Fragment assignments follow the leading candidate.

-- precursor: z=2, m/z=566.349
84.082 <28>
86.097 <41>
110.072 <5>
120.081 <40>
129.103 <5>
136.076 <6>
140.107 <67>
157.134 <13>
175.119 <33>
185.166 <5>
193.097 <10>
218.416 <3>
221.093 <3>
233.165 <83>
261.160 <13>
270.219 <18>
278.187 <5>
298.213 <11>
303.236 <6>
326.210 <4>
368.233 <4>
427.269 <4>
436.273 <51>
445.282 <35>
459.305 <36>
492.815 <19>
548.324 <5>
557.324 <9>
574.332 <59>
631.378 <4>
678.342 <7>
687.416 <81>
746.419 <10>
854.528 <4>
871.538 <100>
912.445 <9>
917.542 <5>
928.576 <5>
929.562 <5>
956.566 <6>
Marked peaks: y1 +R = 175.119, y4 +GKV = 459.305, y5 +D = 574.332, y6 +I = 687.416, y7 +K(prop) = 871.538, y7(2+) = 436.273, y8(2+) +I = 492.815, b2 +FI = 261.160, b3 +K(prop) = 445.282, b3-H2O = 427.269, a2 = 233.165, internal-IK(prop)-CO = 270.219, internal-IK(prop) = 298.213, immonium K-NH3 = 84.082, immonium L/I = 86.097, immonium F = 120.081
What it could be:
- FIK(prop)IDGKVR	45%
- FLK(prop)IDGKVR	45%
Precursor neutral mass: 1130.683 Da

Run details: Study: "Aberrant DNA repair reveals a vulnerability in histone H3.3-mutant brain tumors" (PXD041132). The sample was sourced from Homo sapiens. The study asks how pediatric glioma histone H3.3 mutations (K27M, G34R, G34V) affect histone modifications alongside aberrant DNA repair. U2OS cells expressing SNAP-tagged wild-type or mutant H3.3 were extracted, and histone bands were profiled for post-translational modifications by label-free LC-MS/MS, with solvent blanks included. Experimental condition: strain: U2OS; material: cells (histone gel bands from total extract). Protease: trypsin. Spectra from Q Exactive HF, fragmentation method HCD.